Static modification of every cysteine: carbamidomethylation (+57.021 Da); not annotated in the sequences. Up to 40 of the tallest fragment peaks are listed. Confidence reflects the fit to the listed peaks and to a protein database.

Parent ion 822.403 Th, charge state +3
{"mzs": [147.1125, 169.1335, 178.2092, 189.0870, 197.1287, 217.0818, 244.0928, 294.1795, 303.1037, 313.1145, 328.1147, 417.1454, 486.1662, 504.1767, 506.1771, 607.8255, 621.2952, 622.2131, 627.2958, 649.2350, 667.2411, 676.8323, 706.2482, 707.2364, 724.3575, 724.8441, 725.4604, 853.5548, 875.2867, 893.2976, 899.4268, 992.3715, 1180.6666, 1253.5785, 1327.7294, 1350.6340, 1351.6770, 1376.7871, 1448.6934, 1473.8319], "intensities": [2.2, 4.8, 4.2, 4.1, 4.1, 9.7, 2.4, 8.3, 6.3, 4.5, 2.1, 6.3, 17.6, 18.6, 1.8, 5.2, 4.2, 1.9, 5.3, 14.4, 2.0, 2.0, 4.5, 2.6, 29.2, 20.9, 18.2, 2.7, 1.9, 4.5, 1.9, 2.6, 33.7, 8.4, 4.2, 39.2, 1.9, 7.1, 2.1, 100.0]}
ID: TDSSDEEEVPPVPDDKPPSAIIK
Reliability: 85%
Mods: none
Molecular formula: C106H169N25O42
Calculated monoisotopic mass: 2464.1857 Da
Explained intensity: 48%
Cleavages seen: 9 of 22
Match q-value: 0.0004
Organism: Trichoplusia ni
Observed mass: 2464.187 Da
Order not shown by the fragments: T1-D2, S3-D5, P11-V12, P13-D15, P17-I22
Fragment assignments: y14 (1473.8319); y11 (1180.6666); y7 (725.4604); b2 (217.0818); y13 (1376.7871); int. VP-28 (169.1335); b8 (893.2976); int. VP (197.1287); a2 (189.0870); y8 (853.5548); b9 (992.3715); y1 (147.1125); int. PDD (328.1147); b8-18 (875.2867); b5 (506.1771)

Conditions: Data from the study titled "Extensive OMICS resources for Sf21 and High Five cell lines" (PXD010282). Species listed for the study: Spodoptera frugiperda and Trichoplusia ni. Recorded for this sample: strain: High Five; material: cells; extract: tryptic peptides, high pH reversed-phase prefractionated; method: MaxQuant Andromeda peak list, HCD FTMS. Proteolytic enzyme: trypsin. Charge deconvolution was applied to those fragments whose charge was readable.